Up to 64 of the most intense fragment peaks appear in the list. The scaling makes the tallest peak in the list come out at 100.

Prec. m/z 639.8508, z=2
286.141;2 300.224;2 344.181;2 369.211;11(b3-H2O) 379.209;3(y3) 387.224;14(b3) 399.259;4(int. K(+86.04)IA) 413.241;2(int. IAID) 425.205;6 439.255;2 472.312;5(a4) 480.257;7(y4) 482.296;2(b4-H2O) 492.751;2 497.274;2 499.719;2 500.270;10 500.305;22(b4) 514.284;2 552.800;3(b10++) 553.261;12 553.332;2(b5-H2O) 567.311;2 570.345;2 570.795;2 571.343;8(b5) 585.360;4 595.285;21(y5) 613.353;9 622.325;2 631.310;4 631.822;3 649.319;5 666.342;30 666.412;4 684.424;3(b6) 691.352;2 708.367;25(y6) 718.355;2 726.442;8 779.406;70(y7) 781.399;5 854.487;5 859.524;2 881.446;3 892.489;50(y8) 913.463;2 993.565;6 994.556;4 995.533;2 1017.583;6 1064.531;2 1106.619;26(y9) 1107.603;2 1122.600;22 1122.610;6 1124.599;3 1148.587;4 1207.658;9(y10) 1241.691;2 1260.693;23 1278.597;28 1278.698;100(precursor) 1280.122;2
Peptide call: ATK(+86.04)IAIDTGFR, 0.90
Mass error: -8.5 ppm
Backbone bonds with an ion: 9 of 10
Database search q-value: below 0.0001
Protein: 3-alpha-hydroxysteroid dehydrogenase type 1 (Akr1c14, Q91WT7)
Organism: Mus musculus

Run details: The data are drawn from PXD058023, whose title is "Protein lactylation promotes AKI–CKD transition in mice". Organism of origin: Mus musculus. Proteins were proteolysed with trypsin. Spectra were acquired on timsTOF Pro. The software merged each recognised isotope cluster into one peak at charge 1.